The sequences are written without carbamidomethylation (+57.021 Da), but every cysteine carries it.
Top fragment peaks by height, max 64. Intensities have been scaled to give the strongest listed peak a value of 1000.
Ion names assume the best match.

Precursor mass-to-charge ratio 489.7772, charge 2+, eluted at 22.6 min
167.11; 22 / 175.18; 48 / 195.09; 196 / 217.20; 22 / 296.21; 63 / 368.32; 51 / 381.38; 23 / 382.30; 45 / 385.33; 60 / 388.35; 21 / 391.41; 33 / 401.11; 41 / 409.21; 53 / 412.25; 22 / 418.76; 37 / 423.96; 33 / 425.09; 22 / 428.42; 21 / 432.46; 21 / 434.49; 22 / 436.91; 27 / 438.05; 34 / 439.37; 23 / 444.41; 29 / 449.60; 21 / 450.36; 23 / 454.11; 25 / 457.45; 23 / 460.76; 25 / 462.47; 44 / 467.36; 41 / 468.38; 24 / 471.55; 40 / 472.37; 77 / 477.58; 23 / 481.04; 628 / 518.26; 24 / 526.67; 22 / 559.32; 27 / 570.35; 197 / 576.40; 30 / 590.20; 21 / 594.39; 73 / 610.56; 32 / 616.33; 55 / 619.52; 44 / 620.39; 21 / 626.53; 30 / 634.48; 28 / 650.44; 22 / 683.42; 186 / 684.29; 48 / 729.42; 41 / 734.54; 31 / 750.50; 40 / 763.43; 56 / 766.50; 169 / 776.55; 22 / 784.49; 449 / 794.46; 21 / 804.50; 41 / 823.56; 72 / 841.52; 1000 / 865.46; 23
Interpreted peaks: 175.18 is y1+, 385.33 is y3+, 570.35 is y5+, 683.42 is y6+, 784.49 is y7+, 841.52 is y8+, 195.09 is b2+, 296.21 is b3+, 409.21 is b4+, 594.39 is b6+, 804.50 is b8+, 766.50 is y7-H2O+, 823.56 is y8-H2O+, 576.40 is b6-H2O+, 167.11 is a2+, 481.04 is precursor-H2O++, 684.29 is y6+ iso1
Best hit: HGTIGQPLR [confident, 99%]
Mods: none; Elemental formula: C42H71N15O12; Monoisotopic mass: 977.5407 Da; Precursor mass error: -0.8 ppm; Share of listed intensity explained: 70%; Bond coverage: 6 of 8; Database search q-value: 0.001

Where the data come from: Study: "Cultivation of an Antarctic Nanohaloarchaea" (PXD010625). Sample details: run type: fraction series; organism: Candidatus Nanohaloarchaeum antarcticus with Halorubrum lacusprofundi (enrichment co-culture); material: cells (whole cell protein extract); extract: SDS-PAGE gel slice, in-gel trypsin digest; fraction: gel slice 52-95 kDa. The protease used was trypsin. The spectra were recorded on Orbitrap Fusion Lumos. MS2 resolution: low (0.5 m/z tolerance).